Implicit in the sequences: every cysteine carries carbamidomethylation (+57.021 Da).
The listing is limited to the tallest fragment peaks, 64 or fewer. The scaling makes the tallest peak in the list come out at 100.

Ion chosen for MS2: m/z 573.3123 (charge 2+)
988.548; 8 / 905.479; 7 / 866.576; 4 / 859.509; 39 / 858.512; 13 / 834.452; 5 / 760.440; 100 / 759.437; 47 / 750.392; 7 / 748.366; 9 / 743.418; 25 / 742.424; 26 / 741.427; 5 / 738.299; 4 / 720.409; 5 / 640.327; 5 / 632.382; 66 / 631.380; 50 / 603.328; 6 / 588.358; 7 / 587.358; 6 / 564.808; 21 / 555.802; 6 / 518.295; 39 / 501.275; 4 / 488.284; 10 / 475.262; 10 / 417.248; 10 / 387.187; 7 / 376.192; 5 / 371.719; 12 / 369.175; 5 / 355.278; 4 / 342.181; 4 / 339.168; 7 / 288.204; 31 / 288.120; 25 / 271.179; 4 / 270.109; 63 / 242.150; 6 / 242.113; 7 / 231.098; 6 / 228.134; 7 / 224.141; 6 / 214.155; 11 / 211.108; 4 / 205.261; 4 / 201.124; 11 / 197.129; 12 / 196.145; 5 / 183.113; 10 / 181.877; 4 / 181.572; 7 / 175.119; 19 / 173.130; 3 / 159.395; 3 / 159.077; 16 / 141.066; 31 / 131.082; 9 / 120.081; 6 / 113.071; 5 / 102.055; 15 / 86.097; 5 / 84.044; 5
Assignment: GTEVQLTELR - confident, 99%
Mods: none
Molecular formula: C48H84N14O18
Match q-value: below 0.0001
From protein: Keratin, type I cytoskeletal 20 (KRT20, P35900)
Position in protein: 281-290
Observed mass: 1144.610 Da
Order not fixed by the main ion series: G1-T2
Peak assignments: b3-H2O at 270.109; y5 at 631.380; y6 at 759.437; y4 at 518.295; b2-H2O at 141.066; y2 at 288.204; b3 at 288.120; y1 at 175.119; b2 at 159.077; imm E at 102.055; y7 at 858.512; int. QL-CO at 214.155; y3 at 417.248; a2 at 131.082; int. VQ at 228.134; b4 at 387.187; int. TE at 231.098; int. QL at 242.150; b4-H2O at 369.175; imm E-H2O at 84.044; y6-H2O at 741.427; imm L/I at 86.097; y2-NH3 at 271.179

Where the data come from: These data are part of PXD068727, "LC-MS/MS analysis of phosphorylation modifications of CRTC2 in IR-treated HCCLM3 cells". Organism of origin: Homo sapiens. CRTC2 pull-down with Dynabeads from irradiated cells; reduction, alkylation, overnight trypsin digestion; EASY-nLC 1200 C18 nano-LC, 130 min gradient; Orbitrap Eclipse, data-dependent acquisition, MS1 60,000 and MS2 15,000 resolution. Experimental condition: strain: HCCLM3; material: cells; treatment: ionizing irradiation; extract: CRTC2 pull-down, tryptic digest. Proteins were proteolysed with trypsin. Instrument and fragmentation method: Orbitrap Eclipse, HCD.